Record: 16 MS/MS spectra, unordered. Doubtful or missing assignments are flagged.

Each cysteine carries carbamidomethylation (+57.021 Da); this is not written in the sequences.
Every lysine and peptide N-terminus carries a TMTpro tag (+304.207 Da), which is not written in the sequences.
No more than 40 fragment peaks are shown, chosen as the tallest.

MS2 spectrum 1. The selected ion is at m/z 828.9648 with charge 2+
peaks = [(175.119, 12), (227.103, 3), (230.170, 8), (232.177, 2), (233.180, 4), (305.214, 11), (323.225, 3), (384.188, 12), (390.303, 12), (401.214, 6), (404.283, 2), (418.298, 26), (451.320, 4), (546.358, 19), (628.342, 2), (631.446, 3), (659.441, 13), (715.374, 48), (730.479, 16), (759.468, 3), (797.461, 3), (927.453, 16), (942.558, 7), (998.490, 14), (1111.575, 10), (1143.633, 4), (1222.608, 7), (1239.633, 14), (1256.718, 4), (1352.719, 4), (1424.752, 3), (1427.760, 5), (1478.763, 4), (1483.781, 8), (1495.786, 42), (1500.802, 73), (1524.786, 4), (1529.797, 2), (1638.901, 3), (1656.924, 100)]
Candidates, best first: {"IQIAPDSGGLPER": "99%"}
Precursor error: -1.0 ppm
Matched intensity: 67%
Observed mass: 1655.915 Da
Assigned peaks:
m/z 1656.924: precursor
m/z 715.374: y7
m/z 418.298: b1
m/z 546.358: b2
m/z 927.453: y9
m/z 730.479: b4
m/z 1239.633: y12
m/z 998.490: y10
m/z 659.441: b3
m/z 390.303: a1
m/z 175.119: y1
m/z 384.188: y3-NH3
m/z 305.214: tag ion
m/z 1111.575: y11
m/z 1222.608: y12-NH3
m/z 942.558: b6
m/z 401.214: y3
m/z 1143.633: b9
m/z 1256.718: b10
m/z 631.446: a3
m/z 227.103: int. PE
m/z 628.342: y6

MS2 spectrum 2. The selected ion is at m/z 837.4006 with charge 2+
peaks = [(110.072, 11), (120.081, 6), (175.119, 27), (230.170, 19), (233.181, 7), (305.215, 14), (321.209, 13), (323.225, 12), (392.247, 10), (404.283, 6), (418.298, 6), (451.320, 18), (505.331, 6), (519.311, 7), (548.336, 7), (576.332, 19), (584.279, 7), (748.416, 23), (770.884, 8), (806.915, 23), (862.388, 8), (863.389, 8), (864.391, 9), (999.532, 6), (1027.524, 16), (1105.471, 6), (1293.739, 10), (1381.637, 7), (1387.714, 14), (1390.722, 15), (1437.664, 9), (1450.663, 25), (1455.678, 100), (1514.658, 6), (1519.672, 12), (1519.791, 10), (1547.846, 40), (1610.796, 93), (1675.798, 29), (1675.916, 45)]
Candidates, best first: {"SIQDM[+15.9949]FPNMDR": "65%", "SIQDMFPNM[+15.9949]DR": "25%"}
Observed mass: 1672.787 Da
Assigned peaks (first sequence):
m/z 175.119: y1
m/z 748.416: b4
m/z 305.215: tag ion
m/z 392.247: b1
m/z 863.389: y7-CH4SO isotope
m/z 862.388: y7-CH4SO
m/z 505.331: b2
m/z 120.081: F immonium
m/z 1105.471: y9-CH4SO

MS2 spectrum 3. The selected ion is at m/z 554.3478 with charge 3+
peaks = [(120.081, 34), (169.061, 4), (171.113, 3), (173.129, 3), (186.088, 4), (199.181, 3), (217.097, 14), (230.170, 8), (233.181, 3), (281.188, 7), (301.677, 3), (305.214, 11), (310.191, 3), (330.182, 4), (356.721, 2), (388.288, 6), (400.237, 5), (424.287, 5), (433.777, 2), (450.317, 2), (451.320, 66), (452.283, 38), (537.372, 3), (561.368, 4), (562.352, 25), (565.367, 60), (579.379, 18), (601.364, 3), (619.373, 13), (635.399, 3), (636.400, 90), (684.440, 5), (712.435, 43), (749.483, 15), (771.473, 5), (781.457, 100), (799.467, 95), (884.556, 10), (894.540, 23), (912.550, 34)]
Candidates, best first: {"FLFSLLGQK": "99%"}
Precursor error: +0.4 ppm
Matched intensity: 91%
Observed mass: 1660.022 Da
Assigned peaks:
m/z 781.457: b4-H2O
m/z 799.467: b4
m/z 636.400: y3
m/z 451.320: y1
m/z 565.367: b2
m/z 712.435: b3
m/z 452.283: b1
m/z 120.081: F immonium
m/z 912.550: b5
m/z 562.352: y2-NH3
m/z 894.540: b5-H2O
m/z 579.379: y2
m/z 749.483: y4
m/z 619.373: y3-NH3
m/z 305.214: tag ion
m/z 884.556: a5
m/z 771.473: a4
m/z 684.440: a3
m/z 424.287: a1
m/z 186.088: int. GQ
m/z 561.368: y2-H2O
m/z 171.113: int. LG
m/z 537.372: a2
m/z 310.191: y3-NH3++

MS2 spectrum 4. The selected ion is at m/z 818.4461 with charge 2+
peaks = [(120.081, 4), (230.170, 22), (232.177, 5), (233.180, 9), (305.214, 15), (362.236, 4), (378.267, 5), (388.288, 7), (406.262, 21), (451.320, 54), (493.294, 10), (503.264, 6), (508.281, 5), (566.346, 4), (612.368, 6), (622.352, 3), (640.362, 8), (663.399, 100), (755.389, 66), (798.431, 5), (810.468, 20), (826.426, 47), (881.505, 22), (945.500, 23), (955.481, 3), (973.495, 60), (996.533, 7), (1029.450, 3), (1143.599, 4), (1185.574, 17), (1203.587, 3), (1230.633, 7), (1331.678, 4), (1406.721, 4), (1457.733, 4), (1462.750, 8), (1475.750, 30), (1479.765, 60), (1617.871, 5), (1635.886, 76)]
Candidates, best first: {"TSFDAFPDK": "99%"}
Precursor error: -1.5 ppm
Matched intensity: 77%
Observed mass: 1634.878 Da
Assigned peaks:
m/z 663.399: y3
m/z 1635.886: precursor
m/z 755.389: b4
m/z 973.495: b6
m/z 451.320: y1
m/z 826.426: b5
m/z 945.500: a6
m/z 881.505: y5
m/z 406.262: b1
m/z 810.468: y4
m/z 1185.574: b8
m/z 305.214: tag ion
m/z 493.294: b2
m/z 640.362: b3
m/z 996.533: y6
m/z 1230.633: y8
m/z 612.368: a3
m/z 378.267: a1
m/z 798.431: a5
m/z 120.081: F immonium
m/z 566.346: y2
m/z 1143.599: y7
m/z 622.352: b3-H2O
m/z 955.481: b6-H2O

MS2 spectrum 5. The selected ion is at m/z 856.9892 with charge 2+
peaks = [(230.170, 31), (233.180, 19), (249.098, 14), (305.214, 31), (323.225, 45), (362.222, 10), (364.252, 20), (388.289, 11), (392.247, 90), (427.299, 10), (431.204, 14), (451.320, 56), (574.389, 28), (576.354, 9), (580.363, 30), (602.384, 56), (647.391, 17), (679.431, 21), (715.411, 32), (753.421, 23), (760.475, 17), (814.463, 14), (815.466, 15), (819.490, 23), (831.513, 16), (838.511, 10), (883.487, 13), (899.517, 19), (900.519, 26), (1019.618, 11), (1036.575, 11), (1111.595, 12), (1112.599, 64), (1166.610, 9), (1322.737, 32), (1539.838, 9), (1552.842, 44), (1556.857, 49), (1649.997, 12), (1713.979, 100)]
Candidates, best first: {"SPLPDGYVEK": "99%"}
Precursor error: -0.2 ppm
Matched intensity: 35%
Observed mass: 1711.964 Da
Assigned peaks:
m/z 392.247: b1
m/z 451.320: y1
m/z 602.384: b3
m/z 305.214: tag ion
m/z 580.363: y2
m/z 574.389: a3
m/z 679.431: y3
m/z 364.252: a1
m/z 899.517: y5
m/z 814.463: b5
m/z 1111.595: y7

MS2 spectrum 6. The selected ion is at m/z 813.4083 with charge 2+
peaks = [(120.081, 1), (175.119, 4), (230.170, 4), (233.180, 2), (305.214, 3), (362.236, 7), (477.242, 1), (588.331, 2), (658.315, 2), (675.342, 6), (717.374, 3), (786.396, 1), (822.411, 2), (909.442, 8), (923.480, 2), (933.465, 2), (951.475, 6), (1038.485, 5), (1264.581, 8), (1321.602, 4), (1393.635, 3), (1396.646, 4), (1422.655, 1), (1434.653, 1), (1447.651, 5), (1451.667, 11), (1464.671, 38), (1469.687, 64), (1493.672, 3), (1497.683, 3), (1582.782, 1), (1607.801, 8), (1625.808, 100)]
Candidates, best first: {"GPEESFPTSSGAR": "99%"}
Precursor error: +0.2 ppm
Matched intensity: 52%
Observed mass: 1624.802 Da
Assigned peaks:
m/z 1625.808: precursor
m/z 1264.581: y12
m/z 909.442: y9
m/z 362.236: b1
m/z 951.475: b6
m/z 675.342: y7
m/z 1038.485: y10
m/z 175.119: y1
m/z 717.374: b4
m/z 305.214: tag ion
m/z 588.331: b3
m/z 822.411: y8
m/z 658.315: y7-NH3
m/z 923.480: a6
m/z 933.465: b6-H2O
m/z 786.396: b5-H2O
m/z 120.081: F immonium
m/z 477.242: y5

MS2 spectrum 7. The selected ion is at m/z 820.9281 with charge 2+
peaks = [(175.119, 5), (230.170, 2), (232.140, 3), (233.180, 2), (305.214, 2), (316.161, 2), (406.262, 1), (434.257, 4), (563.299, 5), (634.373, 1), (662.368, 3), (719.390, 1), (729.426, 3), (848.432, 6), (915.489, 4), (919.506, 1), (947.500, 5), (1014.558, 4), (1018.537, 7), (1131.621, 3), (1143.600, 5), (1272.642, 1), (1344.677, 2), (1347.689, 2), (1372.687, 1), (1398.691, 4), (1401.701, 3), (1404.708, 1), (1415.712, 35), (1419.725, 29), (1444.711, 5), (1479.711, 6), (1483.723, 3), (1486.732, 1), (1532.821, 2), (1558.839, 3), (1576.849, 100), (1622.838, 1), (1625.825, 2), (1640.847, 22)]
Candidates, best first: {"EEVGEVALSTM[+15.9949]R": "90%"}
Precursor error: +0.3 ppm
Matched intensity: 28%
Observed mass: 1639.842 Da
Assigned peaks:
m/z 1640.847: precursor
m/z 1018.537: b7
m/z 848.432: b5
m/z 947.500: b6
m/z 175.119: y1
m/z 563.299: b2
m/z 1143.600: y11-CH4SO
m/z 434.257: b1
m/z 915.489: y9-CH4SO
m/z 1014.558: y10-CH4SO
m/z 662.368: b3
m/z 729.426: y7-CH4SO
m/z 1131.621: b8
m/z 305.214: tag ion
m/z 719.390: b4
m/z 634.373: a3
m/z 406.262: a1
m/z 919.506: a6

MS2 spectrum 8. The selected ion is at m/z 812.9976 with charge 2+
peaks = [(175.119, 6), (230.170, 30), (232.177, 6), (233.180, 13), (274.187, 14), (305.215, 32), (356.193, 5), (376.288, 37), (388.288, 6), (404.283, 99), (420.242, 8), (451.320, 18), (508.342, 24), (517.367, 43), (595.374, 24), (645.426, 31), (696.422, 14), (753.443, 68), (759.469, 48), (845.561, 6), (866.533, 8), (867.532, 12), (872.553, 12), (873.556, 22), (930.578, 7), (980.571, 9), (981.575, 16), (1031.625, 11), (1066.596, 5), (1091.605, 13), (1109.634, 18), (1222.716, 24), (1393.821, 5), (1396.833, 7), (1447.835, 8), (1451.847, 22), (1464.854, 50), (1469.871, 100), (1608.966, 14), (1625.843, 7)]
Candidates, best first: {"VIQNIGTSGK": "99%"}
Precursor error: +0.1 ppm
Matched intensity: 54%
Observed mass: 1623.981 Da
Assigned peaks:
m/z 404.283: b1
m/z 753.443: y5
m/z 759.469: b4
m/z 517.367: b2
m/z 376.288: a1
m/z 305.215: tag ion
m/z 645.426: b3
m/z 595.374: y3
m/z 508.342: y2
m/z 451.320: y1
m/z 696.422: y4
m/z 1091.605: y8-NH3
m/z 872.553: b5
m/z 980.571: y7
m/z 866.533: y6
m/z 356.193: int. IQN

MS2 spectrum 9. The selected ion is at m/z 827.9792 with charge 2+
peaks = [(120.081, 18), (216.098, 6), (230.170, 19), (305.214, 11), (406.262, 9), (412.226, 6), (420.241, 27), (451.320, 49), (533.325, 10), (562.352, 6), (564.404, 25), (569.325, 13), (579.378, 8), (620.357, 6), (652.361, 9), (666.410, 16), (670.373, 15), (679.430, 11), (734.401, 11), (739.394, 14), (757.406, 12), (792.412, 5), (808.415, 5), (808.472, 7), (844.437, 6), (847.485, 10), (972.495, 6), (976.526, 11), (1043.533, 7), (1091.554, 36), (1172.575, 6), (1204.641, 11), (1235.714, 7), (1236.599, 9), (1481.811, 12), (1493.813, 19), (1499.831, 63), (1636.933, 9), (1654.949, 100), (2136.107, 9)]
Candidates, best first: {"DISNLEDIK": "99%"}
Precursor error: +0.2 ppm
Matched intensity: 52%
Observed mass: 1653.944 Da
Assigned peaks:
m/z 1654.949: precursor
m/z 451.320: y1
m/z 1091.554: b7
m/z 420.241: b1
m/z 564.404: y2
m/z 734.401: b4
m/z 305.214: tag ion
m/z 976.526: b6
m/z 679.430: y3
m/z 1204.641: b8
m/z 533.325: b2
m/z 847.485: b5
m/z 808.472: y4
m/z 1235.714: y8
m/z 620.357: b3

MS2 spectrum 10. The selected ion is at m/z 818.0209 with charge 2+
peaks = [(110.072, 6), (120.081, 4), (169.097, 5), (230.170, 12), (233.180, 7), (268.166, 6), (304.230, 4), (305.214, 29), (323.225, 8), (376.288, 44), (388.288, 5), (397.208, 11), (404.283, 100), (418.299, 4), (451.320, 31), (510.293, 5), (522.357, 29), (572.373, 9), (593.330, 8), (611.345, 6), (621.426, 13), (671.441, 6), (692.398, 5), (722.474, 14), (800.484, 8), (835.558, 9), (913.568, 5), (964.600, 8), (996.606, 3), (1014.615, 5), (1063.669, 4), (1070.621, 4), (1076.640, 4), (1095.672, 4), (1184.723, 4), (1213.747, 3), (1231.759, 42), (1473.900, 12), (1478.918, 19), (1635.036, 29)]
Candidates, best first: {"VPAVELTVAK": "99%"}
Precursor error: +0.5 ppm
Matched intensity: 81%
Observed mass: 1634.027 Da
Assigned peaks:
m/z 404.283: b1
m/z 376.288: a1
m/z 1231.759: y9
m/z 451.320: y1
m/z 1635.036: precursor
m/z 305.214: tag ion
m/z 522.357: y2
m/z 722.474: y4
m/z 621.426: y3
m/z 397.208: int. PAVE
m/z 835.558: y5
m/z 572.373: b3
m/z 800.484: b5
m/z 964.600: y6
m/z 671.441: b4
m/z 611.345: int. PAVELT
m/z 268.166: int. PAV
m/z 169.097: int. PA
m/z 913.568: b6
m/z 1014.615: b7
m/z 510.293: int. PAVEL
m/z 1063.669: y7
m/z 1095.672: b8-H2O
m/z 1184.723: b9
m/z 1213.747: y9-H2O
m/z 996.606: b7-H2O

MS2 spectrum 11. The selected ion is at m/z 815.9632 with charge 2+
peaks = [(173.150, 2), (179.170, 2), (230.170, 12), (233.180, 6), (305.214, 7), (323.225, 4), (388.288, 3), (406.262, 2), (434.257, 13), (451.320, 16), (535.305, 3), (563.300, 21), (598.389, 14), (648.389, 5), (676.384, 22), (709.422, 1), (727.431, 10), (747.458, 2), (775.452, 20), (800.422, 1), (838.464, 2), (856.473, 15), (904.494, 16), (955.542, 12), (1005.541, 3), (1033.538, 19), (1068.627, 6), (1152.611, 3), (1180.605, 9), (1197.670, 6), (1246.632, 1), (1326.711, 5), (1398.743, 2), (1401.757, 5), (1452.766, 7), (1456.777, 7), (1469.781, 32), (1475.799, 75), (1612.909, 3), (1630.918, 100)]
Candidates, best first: {"EEIVEEFK": "99%"}
Precursor error: +0.5 ppm
Matched intensity: 66%
Observed mass: 1629.912 Da
Assigned peaks:
m/z 1630.918: precursor
m/z 676.384: b3
m/z 563.300: b2
m/z 775.452: b4
m/z 1033.538: b6
m/z 904.494: b5
m/z 451.320: y1
m/z 856.473: y4
m/z 598.389: y2
m/z 434.257: b1
m/z 955.542: y5
m/z 727.431: y3
m/z 1180.605: b7
m/z 305.214: tag ion
m/z 1197.670: y7
m/z 1068.627: y6
m/z 648.389: a3
m/z 535.305: a2
m/z 1005.541: a6
m/z 1152.611: a7
m/z 838.464: y4-H2O
m/z 747.458: a4
m/z 406.262: a1
m/z 709.422: y3-H2O

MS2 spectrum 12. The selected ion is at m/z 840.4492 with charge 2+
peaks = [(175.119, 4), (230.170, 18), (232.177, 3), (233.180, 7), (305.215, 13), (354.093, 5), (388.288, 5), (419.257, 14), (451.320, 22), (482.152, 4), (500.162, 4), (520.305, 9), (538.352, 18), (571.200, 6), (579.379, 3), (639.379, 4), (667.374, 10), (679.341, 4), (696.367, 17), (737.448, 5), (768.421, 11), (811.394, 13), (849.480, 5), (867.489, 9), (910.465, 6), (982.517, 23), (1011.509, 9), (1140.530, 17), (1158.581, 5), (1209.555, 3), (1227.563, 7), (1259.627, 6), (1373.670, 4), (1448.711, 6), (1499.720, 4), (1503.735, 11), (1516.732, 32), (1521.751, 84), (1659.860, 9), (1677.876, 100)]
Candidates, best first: {"NTFTVDCSK": "99%"}
Precursor error: -0.4 ppm
Matched intensity: 26%
Observed mass: 1678.884 Da
Assigned peaks:
m/z 982.517: b6
m/z 451.320: y1
m/z 538.352: y2
m/z 419.257: b1
m/z 305.215: tag ion
m/z 768.421: b4
m/z 667.374: b3
m/z 867.489: b5
m/z 520.305: b2
m/z 849.480: b5-H2O
m/z 639.379: a3

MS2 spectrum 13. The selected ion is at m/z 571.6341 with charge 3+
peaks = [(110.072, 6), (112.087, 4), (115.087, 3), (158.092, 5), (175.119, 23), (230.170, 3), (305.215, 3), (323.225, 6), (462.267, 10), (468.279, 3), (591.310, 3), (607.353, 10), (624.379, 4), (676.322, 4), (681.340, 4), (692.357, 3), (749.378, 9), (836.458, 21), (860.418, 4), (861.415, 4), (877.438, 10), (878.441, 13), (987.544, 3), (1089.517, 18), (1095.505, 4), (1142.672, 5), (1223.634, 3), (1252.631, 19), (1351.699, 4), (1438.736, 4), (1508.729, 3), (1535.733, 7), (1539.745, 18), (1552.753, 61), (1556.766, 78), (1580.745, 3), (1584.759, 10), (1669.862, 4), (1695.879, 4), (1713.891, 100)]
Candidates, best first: {"YRPDQGTEVSTR": "99%"}
Precursor error: -0.5 ppm
Matched intensity: 26%
Observed mass: 1711.880 Da
Assigned peaks:
m/z 175.119: y1
m/z 836.458: b4
m/z 1089.517: y10
m/z 462.267: y4
m/z 877.438: y8
m/z 607.353: b2-NH3
m/z 749.378: y7
m/z 158.092: y1-NH3
m/z 112.087: R-NH3 immonium
m/z 624.379: b2
m/z 860.418: y8-NH3
m/z 468.279: b1
m/z 305.215: tag ion
m/z 692.357: y6
m/z 591.310: y5

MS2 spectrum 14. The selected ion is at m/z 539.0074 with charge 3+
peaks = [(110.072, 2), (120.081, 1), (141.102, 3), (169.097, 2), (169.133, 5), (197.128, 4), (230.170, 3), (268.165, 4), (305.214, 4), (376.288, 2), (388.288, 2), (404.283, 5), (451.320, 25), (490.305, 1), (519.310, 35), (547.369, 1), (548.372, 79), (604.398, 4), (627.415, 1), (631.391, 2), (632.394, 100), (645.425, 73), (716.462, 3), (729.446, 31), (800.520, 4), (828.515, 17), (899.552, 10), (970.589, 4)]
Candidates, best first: {"VDLPVAAPPK": "99%"}
Precursor error: +0.1 ppm
Matched intensity: 97%
Observed mass: 1614.000 Da
Assigned peaks:
m/z 632.394: b3
m/z 548.372: y2
m/z 645.425: y3
m/z 519.310: b2
m/z 729.446: b4
m/z 451.320: y1
m/z 828.515: b5
m/z 899.552: b6
m/z 404.283: b1
m/z 169.133: int. PV-CO
m/z 268.165: int. PVA
m/z 970.589: b7
m/z 305.214: tag ion
m/z 604.398: a3
m/z 800.520: a5
m/z 197.128: int. PV
m/z 141.102: int. AP-CO
m/z 716.462: y4
m/z 376.288: a1
m/z 169.097: int. AP
m/z 627.415: y3-H2O

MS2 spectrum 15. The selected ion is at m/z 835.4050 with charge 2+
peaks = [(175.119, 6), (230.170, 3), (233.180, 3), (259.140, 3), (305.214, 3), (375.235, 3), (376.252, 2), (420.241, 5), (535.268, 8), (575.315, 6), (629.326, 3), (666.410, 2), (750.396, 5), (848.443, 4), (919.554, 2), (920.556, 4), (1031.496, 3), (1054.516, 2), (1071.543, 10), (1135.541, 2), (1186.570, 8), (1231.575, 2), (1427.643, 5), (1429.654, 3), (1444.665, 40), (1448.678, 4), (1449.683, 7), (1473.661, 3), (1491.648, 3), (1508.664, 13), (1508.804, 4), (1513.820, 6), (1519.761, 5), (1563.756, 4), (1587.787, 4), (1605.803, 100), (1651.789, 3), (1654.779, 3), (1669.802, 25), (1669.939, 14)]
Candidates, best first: {"DDQGM[+15.9949]VEAEVTR": "90%"}
Precursor error: +0.3 ppm
Matched intensity: 25%
Observed mass: 1668.795 Da
Assigned peaks:
m/z 1669.802: precursor
m/z 1071.543: y10-CH4SO
m/z 535.268: b2
m/z 1186.570: y11-CH4SO
m/z 575.315: y5
m/z 175.119: y1
m/z 420.241: b1
m/z 375.235: y3
m/z 1031.496: b7-CH4SO
m/z 259.140: y2-NH3
m/z 305.214: tag ion
m/z 1231.575: b9-CH4SO
m/z 1135.541: y10

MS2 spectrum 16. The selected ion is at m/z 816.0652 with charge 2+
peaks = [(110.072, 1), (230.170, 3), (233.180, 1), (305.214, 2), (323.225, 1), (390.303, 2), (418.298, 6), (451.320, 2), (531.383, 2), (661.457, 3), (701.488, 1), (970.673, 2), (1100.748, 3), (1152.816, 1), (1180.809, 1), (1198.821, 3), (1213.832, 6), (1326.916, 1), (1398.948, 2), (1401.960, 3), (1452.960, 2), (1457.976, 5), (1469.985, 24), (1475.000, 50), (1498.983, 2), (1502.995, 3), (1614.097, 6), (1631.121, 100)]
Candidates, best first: {"IIGLLRPLK": "90%"}
Precursor error: +0.2 ppm
Matched intensity: 56%
Observed mass: 1630.116 Da
Assigned peaks:
m/z 1631.121: precursor
m/z 418.298: b1
m/z 1213.832: y8
m/z 661.457: y3
m/z 1100.748: y7
m/z 305.214: tag ion
m/z 390.303: a1
m/z 451.320: y1
m/z 531.383: b2
m/z 970.673: b6
m/z 1180.809: b8
m/z 701.488: b4
m/z 1152.816: a8

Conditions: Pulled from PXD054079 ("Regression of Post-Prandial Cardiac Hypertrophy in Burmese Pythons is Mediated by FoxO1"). Derived from Python bivittatus. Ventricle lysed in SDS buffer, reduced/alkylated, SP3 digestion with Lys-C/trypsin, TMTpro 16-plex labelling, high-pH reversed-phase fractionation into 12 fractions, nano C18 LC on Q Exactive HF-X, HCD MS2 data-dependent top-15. Protease: trypsin. Instrument of acquisition: Q Exactive HF-X. The peak lists were processed by MaxQuant, which moves fragments of known charge to their 1+ m/z.